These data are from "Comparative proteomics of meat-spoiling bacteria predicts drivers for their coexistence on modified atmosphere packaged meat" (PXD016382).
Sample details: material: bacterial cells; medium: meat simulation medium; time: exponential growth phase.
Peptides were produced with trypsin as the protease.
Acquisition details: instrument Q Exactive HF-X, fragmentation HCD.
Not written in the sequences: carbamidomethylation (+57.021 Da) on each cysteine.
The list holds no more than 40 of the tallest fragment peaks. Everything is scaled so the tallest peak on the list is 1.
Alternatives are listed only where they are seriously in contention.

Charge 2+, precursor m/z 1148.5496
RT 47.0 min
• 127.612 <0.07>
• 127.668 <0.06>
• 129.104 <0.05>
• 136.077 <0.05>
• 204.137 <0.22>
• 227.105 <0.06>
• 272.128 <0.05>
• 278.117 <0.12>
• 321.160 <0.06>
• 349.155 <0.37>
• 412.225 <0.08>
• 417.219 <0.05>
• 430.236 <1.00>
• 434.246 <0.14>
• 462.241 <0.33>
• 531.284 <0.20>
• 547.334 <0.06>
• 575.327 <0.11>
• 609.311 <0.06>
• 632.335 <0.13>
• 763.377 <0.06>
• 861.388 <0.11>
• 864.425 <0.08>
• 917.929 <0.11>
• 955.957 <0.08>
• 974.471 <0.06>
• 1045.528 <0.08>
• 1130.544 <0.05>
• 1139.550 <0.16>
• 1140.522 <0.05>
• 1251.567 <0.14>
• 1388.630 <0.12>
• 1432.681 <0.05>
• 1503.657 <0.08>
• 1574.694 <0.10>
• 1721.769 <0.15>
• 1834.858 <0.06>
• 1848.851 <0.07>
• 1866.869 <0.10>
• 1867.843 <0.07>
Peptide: GGYAIIFADHGNSETMTTPEGK - near certain, 99%
Modifications: none
Elemental formula: C99H150N26O35S
Monoisotopic mass: 2295.0478 Da
Share of listed intensity explained: 89%
Backbone bonds with an ion: 14 of 21
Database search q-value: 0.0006
Source protein: 2,3-bisphosphoglycerate-independent phosphoglycerate mutase (gpmI, A0A2R7ZYQ7)
Location: 434-455
Order not fixed by the main ion series: G1-Y3, G11-E14, P19-E20, G21-K22
What each peak is: y2+ 204.137; y4+ 430.236; y5+ 531.284; y6+ 632.335; y7+ 763.377; y8+ 864.425; y12+ 1251.567; y13+ 1388.630; y14+ 1503.657; y15+ 1574.694; y16+ 1721.769; y16++ 861.388; y17+ 1834.858; y17++ 917.929; y18++ 974.471; b3+ 278.117; b4+ 349.155; b5+ 462.241; b6+ 575.327; b10+ 1045.528; b14+ 1432.681; b18+ 1866.869; y1-H2O+ 129.104; y4-H2O+ 412.225; b18-H2O+ 1848.851; a4+ 321.160; a5+ 434.246; a6+ 547.334; precursor-H2O++ 1139.550; int PE 227.105; imm. Y 136.077